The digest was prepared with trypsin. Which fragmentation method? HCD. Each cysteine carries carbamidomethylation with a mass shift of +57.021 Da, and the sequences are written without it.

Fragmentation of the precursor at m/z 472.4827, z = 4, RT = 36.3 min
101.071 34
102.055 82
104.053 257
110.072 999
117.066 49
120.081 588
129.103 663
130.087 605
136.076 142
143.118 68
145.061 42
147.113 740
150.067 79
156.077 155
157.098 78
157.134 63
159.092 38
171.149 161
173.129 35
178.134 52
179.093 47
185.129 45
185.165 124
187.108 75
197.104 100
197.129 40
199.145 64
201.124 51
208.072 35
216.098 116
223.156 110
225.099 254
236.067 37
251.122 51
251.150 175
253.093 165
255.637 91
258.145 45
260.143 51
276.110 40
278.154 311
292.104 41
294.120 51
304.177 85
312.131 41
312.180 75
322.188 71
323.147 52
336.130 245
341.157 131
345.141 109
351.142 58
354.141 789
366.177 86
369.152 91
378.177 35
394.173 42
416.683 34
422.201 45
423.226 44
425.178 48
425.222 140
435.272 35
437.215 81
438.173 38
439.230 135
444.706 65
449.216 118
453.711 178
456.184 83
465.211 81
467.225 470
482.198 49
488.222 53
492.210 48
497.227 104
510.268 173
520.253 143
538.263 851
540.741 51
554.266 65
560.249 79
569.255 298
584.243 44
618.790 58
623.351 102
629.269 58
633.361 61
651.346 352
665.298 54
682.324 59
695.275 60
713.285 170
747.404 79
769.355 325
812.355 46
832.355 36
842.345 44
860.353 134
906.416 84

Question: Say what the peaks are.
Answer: imm. Q at 101.071, imm. E at 102.055, imm. M at 104.053, imm. H at 110.072, internal-GS-CO at 117.066, imm. F at 120.081, y1-H2O at 129.103, y1-NH3 at 130.087, internal-GS at 145.061, y1 at 147.113, internal-VG at 157.098, internal-LA-CO at 157.134, internal-LA at 185.129, internal-SH-CO at 197.104, internal-SQ at 216.098, internal-HL-CO at 223.156, internal-SH at 225.099, internal-HL at 251.150, internal-DH at 253.093, y2-H2O at 260.143, y2 at 278.154, internal-SSH-H2O at 294.120, internal-SSH at 312.131, internal-HLA at 322.188, b3-H2O at 336.130, internal-SQE at 345.141, b3 at 354.141, internal-DHL at 366.177, internal-GSSH at 369.152, y3 at 425.222, internal-HLAL at 435.272, internal-DHLA at 437.215, a4 at 439.230, y7-H2O^2 at 444.706, b4-H2O at 449.216, y7^2 at 453.711, b4 at 467.225, internal-HSQE at 482.198, y8-H2O^2 at 488.222, internal-SQEF at 492.210, y8^2 at 497.227, a5 at 510.268, b5-H2O at 520.253, b5 at 538.263, y9^2 at 540.741, y4 at 554.266, y10-H2O^2 at 560.249, y10^2 at 569.255, y11^2 at 618.790, a6 at 623.351, b6 at 651.346, y5-NH3 at 665.298, y5 at 682.324, y6 at 769.355, y7 at 906.416

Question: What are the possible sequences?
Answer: TDHLALVGSSHSQEFMK
Probability: 0.99

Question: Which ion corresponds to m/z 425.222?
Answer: The ion observed at m/z 425.222 is y3. It represents the last 3 residues (FMK), charge 1+.

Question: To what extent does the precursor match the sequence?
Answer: The mass error is +1.3 ppm, as the calculated m/z is 472.4821.

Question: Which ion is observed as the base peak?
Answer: Peak at m/z 110.072, assigned imm. H: the immonium ion of histidine.